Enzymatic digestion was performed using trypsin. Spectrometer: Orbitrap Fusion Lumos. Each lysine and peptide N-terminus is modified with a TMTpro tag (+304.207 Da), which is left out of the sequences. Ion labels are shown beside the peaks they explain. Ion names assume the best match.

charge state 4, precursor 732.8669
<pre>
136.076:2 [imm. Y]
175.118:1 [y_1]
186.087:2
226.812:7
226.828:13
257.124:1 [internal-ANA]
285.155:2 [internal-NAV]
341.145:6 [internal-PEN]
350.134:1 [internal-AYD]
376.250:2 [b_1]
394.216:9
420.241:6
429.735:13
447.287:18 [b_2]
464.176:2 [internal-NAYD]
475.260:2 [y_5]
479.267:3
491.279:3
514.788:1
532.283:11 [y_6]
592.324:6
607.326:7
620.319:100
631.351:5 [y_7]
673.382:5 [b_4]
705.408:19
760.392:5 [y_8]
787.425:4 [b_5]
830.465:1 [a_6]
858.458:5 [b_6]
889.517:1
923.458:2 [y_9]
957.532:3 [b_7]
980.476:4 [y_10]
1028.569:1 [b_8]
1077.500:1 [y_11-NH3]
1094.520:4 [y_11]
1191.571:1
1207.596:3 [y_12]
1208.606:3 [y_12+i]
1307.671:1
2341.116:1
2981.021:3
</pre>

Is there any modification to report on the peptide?
No reportable modification.

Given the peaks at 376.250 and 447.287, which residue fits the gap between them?
gap=71.037; residue=alanine (A); residue mass=71.037

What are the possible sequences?
AAPENAVANAYDMVINGYEVGGGSVR
Estimated probability: 99%
Lower-ranked matches: none